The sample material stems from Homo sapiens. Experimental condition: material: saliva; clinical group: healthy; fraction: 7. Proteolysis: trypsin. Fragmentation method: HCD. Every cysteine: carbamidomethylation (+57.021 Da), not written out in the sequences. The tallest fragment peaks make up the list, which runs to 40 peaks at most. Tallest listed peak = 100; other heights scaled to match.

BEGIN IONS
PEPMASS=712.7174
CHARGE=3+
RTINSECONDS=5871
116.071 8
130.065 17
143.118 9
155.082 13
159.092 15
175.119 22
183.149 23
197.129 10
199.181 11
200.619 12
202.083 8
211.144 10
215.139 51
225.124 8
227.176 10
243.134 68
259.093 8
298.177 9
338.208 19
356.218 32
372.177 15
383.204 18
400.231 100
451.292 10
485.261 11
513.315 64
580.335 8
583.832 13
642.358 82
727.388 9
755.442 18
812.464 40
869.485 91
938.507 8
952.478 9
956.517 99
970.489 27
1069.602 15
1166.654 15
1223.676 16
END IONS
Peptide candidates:
- Q(deam)LLLEEWGPLSGGLELPQR: 99%
Modifications: deamidation on Q1
Calculated mass: 2135.1263 Da
Mass error: +1.9 ppm
Share of listed intensity explained: 96%
Bond coverage: 14 of 18
Source protein: F-box only protein 50 (NCCRP1, Q6ZVX7)
Position in protein: 71-89
Species: Homo sapiens
Stretches of unproven order: Q1-L2, L4-E6, P17-Q18
Assigned peaks: [(175.119, "y1"), (400.231, "y3"), (200.619, "y3++"), (513.315, "y4"), (642.358, "y5"), (755.442, "y6"), (812.464, "y7"), (869.485, "y8"), (956.517, "y9"), (1069.602, "y10"), (1166.654, "y11"), (583.832, "y11++"), (1223.676, "y12"), (243.134, "b2"), (356.218, "b3"), (727.388, "b6"), (970.489, "b8"), (383.204, "y3-NH3"), (938.507, "y9-H2O"), (225.124, "b2-H2O"), (338.208, "b3-H2O"), (451.292, "b4-H2O"), (580.335, "b5-H2O"), (952.478, "b8-H2O"), (215.139, "a2"), (155.082, "int GP"), (183.149, "int PL-CO"), (199.181, "int LL-CO"), (202.083, "int SGG"), (211.144, "int PL"), (227.176, "int LL"), (259.093, "int EE"), (298.177, "int PLS"), (372.177, "int LEE"), (485.261, "int LLEE"), (159.092, "Imm-W")]